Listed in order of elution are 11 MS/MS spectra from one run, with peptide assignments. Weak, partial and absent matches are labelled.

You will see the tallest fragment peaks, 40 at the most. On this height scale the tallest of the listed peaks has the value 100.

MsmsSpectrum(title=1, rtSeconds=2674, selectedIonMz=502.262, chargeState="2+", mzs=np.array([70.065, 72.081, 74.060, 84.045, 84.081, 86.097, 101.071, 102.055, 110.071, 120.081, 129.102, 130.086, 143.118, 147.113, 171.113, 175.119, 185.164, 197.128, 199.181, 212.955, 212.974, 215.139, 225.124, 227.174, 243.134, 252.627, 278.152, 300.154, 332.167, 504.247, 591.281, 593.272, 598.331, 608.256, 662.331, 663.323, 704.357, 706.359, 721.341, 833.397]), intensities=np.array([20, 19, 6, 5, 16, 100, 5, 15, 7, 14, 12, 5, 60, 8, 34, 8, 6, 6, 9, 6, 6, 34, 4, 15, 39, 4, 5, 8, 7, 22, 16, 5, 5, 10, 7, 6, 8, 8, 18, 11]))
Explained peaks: 70.065: imm P, 84.045: imm E-H2O, 84.081: imm K-NH3, 86.097: imm L/I, 102.055: imm E, 129.102: y1-H2O, 130.086: y1-NH3, 143.118: a2, 147.113: y1, 171.113: b2, 215.139: internal-LE-CO, 225.124: internal-LE-H2O, 243.134: internal-LE, 252.627: y4++, 278.152: y2, 300.154: b3, 504.247: y4, 591.281: y5, 704.357: y6, 833.397: y7
Plausible peptides:
  GLELSPEMK, probability 99%
Intensity explained: 71%; Backbone bonds with an ion: 6 of 8; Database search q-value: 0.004; Species: Bos taurus; Cleavage: one end was not made by the enzyme

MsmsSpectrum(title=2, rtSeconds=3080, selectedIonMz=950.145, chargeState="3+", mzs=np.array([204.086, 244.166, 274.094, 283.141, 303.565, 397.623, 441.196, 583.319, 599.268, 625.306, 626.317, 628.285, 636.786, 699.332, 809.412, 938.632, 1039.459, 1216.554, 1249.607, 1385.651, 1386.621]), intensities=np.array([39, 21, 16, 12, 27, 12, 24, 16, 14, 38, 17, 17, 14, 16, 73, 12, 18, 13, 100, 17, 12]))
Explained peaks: 244.166: y2, 283.141: internal-PGQ, 441.196: internal-PLDD, 583.319: y6, 625.306: y12++, 809.412: y8, 1039.459: y10, 1249.607: y12
Plausible peptides:
  LVPEKDSAASEAQTGLPLDDPEGPGQPK isolated at M+2, probability 60%

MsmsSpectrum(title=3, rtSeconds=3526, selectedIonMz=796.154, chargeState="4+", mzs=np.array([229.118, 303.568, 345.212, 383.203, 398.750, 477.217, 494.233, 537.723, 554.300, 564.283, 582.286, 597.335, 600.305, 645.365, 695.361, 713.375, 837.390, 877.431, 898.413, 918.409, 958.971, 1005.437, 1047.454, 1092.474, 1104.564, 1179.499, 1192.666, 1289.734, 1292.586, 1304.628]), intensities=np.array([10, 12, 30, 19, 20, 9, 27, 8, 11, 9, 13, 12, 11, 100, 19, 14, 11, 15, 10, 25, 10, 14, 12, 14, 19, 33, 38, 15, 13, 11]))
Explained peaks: 229.118: internal-DL, 345.212: y3, 398.750: y7++, 494.233: internal-PPGGGQ, 582.286: b7-H2O, 600.305: b7, 645.365: y13++, 713.375: b8, 1192.666: y12, 1289.734: y13
Plausible peptides:
  GTAAADLLSSSPESQHGGPQPPGGGQPLLQPTK isolated at M+1, probability 55%

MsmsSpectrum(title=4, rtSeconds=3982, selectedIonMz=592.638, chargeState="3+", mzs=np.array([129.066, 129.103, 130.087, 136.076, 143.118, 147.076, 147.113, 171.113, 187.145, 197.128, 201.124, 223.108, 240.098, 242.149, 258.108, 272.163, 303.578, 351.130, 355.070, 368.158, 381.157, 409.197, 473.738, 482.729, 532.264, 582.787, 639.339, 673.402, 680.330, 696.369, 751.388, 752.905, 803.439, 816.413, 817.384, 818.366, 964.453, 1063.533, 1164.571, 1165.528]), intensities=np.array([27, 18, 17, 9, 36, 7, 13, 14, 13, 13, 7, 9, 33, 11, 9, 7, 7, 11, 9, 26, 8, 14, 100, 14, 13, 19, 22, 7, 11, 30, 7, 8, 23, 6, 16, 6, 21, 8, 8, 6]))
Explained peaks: 129.103: y1-H2O, 130.087: y1-NH3, 147.113: y1, 201.124: internal-TV, 240.098: b2-H2O, 242.149: internal-QI, 258.108: b2, 272.163: y2-H2O, 368.158: b3-H2O, 409.197: y6++, 482.729: y7++, 532.264: y8++, 582.787: y9++, 639.339: y10++, 680.330: y5, 751.388: y12-NH3++, 817.384: y6, 964.453: y7, 1063.533: y8, 1164.571: y9
Plausible peptides:
  EQQILTVFHENFE(+14.02)K, probability 80%
  EQQILTVFHE(+14.02)NFEK, probability 10%
Localization is not certain.
Species: Bos taurus

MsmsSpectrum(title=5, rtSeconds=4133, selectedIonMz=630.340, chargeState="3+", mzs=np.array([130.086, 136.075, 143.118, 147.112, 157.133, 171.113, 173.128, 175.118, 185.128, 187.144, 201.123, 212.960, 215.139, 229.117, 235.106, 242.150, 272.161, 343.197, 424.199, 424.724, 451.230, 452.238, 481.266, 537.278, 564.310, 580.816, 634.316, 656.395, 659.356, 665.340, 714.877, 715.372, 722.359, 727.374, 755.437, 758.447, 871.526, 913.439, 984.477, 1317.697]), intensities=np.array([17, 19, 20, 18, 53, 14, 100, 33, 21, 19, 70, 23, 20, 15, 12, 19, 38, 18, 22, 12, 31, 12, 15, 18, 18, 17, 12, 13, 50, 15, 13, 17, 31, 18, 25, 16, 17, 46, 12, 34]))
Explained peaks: 143.118: internal-AV-CO, 157.133: internal-LA-CO, 171.113: internal-AV, 173.128: a2, 175.118: y1, 185.128: internal-LA, 201.123: b2, 229.117: internal-VE, 242.150: internal-AAV, 272.161: b3, 343.197: b4, 659.356: y11++, 714.877: y12-H2O++, 715.372: y12-NH3++, 758.447: y6, 871.526: y7, 1317.697: y11
Plausible peptides:
  SLAAVEPSMMLLENVKR isolated at M+1, probability 90%
Intensity explained: 55%; Backbone bonds with an ion: 7 of 16; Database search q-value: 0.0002; Species: Bos taurus

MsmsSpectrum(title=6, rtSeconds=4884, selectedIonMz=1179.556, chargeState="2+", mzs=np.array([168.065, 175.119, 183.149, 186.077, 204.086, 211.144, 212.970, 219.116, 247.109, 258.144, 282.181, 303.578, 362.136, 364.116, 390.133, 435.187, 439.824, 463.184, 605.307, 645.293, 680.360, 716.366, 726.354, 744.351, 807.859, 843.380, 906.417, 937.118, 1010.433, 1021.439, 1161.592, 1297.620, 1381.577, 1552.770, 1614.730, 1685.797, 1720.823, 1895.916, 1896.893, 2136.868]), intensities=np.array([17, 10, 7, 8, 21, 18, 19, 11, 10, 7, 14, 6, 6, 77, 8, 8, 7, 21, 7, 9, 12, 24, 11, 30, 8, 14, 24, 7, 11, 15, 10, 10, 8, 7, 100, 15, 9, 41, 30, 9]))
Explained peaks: 183.149: internal-PL-CO, 211.144: internal-PL, 219.116: internal-M(+15.99)V-CO, 247.109: internal-M(+15.99)V, 282.181: internal-PLA, 362.136: internal-DM(+15.99)V, 364.116: b3, 435.187: a4, 463.184: b4, 605.307: y5, 680.360: b7-CH4SO, 716.366: a7, 726.354: b7-H2O, 744.351: b7, 807.859: y13++, 843.380: y14++, 906.417: y7, 1021.439: y8, 1297.620: y10, 1614.730: y13, 1685.797: y14, 1895.916: y16
Plausible peptides:
  TDM(+15.99)VPLAPGYYLDWDEELSK, probability 90%
Intensity explained: 70%; Backbone bonds with an ion: 8 of 19; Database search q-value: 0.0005; Species: Bos taurus; Cleavage: one end was not made by the enzyme

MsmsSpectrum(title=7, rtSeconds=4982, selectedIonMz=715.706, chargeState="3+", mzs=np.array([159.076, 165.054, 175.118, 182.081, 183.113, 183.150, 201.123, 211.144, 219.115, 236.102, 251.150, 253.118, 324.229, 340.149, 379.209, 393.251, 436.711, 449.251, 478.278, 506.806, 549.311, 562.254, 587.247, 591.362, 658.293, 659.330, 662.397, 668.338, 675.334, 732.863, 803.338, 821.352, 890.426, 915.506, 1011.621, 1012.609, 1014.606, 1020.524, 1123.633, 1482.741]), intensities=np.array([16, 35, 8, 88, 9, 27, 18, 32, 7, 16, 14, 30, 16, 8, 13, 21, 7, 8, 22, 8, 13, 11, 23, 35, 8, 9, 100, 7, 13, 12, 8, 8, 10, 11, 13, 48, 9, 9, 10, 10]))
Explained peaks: 159.076: internal-SA, 182.081: y1, 183.113: internal-LS-H2O, 183.150: internal-PL-CO, 201.123: internal-LS, 211.144: internal-PL, 251.150: b2, 253.118: y2, 324.229: internal-PLL, 340.149: y3, 379.209: b3, 478.278: b4, 587.247: internal-PSC(+71.04)LD, 591.362: b5, 659.330: b12-H2O++, 662.397: b6, 668.338: b12++, 732.863: b13-H2O++, 1020.524: b9, 1482.741: b13
Plausible peptides:
  IHQVLAPSC(+71.04)LDSFPLLSAY, probability 99%
Intensity explained: 65%; Backbone bonds with an ion: 11 of 18; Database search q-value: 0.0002; Cleavage: one end was not made by the enzyme

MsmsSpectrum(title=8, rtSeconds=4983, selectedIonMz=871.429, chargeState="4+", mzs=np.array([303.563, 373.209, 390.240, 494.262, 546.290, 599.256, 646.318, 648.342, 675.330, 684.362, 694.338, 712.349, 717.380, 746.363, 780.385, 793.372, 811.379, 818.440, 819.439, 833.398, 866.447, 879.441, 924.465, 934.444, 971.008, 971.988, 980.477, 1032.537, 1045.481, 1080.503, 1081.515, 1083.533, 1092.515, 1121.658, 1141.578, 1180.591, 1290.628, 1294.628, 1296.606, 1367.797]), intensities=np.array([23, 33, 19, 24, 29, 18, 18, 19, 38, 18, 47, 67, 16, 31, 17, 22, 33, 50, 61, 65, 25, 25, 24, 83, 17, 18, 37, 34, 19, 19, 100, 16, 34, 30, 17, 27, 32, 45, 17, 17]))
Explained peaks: 494.262: internal-PGPEL, 546.290: y4, 599.256: b6, 675.330: y5, 694.338: b7-H2O, 712.349: b7, 746.363: y6, 833.398: y7, 934.444: y8, 971.988: y18-NH3++, 980.477: y18++, 1081.515: y9, 1092.515: b11, 1180.591: y10, 1294.628: y11
Plausible peptides:
  LGPDDTLPGPELSTEPDGPLSVNVFTSAEELER isolated at M+1, probability 90%
Intensity explained: 52%; Backbone bonds with an ion: 12 of 32; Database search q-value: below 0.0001; Species: Bos taurus

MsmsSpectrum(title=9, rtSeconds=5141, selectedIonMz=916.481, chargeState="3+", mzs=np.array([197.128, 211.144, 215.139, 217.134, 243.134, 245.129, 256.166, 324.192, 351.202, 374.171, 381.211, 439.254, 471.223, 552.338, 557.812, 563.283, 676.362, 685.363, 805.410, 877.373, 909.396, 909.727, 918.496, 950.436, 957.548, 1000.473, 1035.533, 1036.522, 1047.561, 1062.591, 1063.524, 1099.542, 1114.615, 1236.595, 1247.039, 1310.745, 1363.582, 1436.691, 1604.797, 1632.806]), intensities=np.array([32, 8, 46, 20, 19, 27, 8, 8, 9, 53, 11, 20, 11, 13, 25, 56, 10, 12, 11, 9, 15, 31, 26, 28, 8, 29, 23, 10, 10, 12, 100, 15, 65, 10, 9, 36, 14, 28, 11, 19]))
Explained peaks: 197.128: internal-PV, 211.144: internal-LP, 215.139: internal-IE-CO, 217.134: internal-PF-CO, 243.134: internal-IE, 245.129: internal-PF, 351.202: y3, 374.171: internal-PFE, 439.254: internal-PVIE, 471.223: internal-PFEP, 552.338: internal-PVIEI, 557.812: y10++, 563.283: y5, 676.362: y6, 805.410: y7, 918.496: y8, 950.436: b8, 1035.533: a9, 1063.524: b9, 1114.615: y10, 1310.745: y12, 1436.691: b12, 1632.806: b14
Plausible peptides:
  YGIRDDMVLPFEPVPVIEIPDFGK isolated at M+1, probability 90%
Intensity explained: 76%; Backbone bonds with an ion: 9 of 23; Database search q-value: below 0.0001; Species: Bos taurus

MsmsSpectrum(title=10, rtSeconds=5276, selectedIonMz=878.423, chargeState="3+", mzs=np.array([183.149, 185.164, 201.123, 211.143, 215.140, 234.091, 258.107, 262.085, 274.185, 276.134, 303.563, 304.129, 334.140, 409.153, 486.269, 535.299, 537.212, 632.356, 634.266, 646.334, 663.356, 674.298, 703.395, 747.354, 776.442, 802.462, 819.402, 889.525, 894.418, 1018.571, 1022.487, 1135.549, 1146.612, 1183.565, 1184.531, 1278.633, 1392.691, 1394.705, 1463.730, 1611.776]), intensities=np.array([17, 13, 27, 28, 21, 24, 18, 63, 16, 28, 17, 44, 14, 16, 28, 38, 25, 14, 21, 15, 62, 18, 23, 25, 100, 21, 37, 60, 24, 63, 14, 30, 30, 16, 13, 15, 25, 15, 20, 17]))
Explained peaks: 183.149: internal-PL-CO, 211.143: internal-PL, 234.091: a2, 258.107: internal-QE, 262.085: b2, 274.185: y2, 276.134: internal-FQ, 334.140: internal-FAD, 409.153: b3, 486.269: internal-FQPL, 535.299: y4, 537.212: b4, 634.266: b5, 646.334: y5-NH3, 663.356: y5, 747.354: b6, 776.442: y6, 889.525: y7, 894.418: b7, 1018.571: y8, 1022.487: b8, 1392.691: y11, 1463.730: y12
Plausible peptides:
  SC(+71.04)FQPLFQFADMQEIIQNFVR isolated at M+1, probability 90%
  SC(+71.04)FQPLFQ(+0.98)FADMQEIIQNFVR, probability 10%
A deamidated peptide is hard to tell from a heavier isotope of the unmodified one.
Intensity explained: 67%; Backbone bonds with an ion: 15 of 20; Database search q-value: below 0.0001; Species: Bos taurus

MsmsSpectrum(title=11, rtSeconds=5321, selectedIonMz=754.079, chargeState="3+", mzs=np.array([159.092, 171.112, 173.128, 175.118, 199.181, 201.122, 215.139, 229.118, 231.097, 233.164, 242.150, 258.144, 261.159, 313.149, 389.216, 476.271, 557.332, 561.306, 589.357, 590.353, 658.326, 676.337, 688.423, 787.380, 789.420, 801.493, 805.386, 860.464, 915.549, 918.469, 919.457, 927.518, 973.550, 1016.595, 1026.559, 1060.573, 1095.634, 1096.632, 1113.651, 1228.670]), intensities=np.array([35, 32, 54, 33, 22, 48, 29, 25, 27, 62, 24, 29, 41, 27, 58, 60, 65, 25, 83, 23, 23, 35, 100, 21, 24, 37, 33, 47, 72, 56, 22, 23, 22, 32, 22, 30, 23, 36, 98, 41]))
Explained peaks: 159.092: imm W, 173.128: internal-LS-CO, 201.122: internal-LS, 229.118: internal-LD, 231.097: internal-TE, 233.164: a2, 242.150: internal-LQ, 258.144: y2-H2O, 261.159: b2, 313.149: internal-PTN, 389.216: b3, 476.271: y4, 557.332: y10++, 589.357: y5, 658.326: b5-H2O, 676.337: b5, 688.423: y6, 787.380: b6-H2O, 805.386: b6, 915.549: y8, 918.469: b7, 1016.595: y9, 1095.634: y10-H2O, 1096.632: y10-NH3, 1113.651: y10, 1228.670: y11
Plausible peptides:
  FLQWTELLDPTNLVLSIEK isolated at M+1, probability 99%
Intensity explained: 76%; Backbone bonds with an ion: 12 of 18; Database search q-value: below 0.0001; Species: Bos taurus

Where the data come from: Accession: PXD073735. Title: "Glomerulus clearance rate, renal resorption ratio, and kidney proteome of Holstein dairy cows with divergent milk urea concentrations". This one is from Bos taurus. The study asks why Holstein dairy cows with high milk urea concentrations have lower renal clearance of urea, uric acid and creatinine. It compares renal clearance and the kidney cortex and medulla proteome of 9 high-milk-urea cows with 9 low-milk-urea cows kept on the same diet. Conditions of this sample: strain: German Holstein; material: kidney cortex and medulla; medium: total mixed ration, 15% crude protein. enzyme=trypsin. Acquired on Q Exactive HF.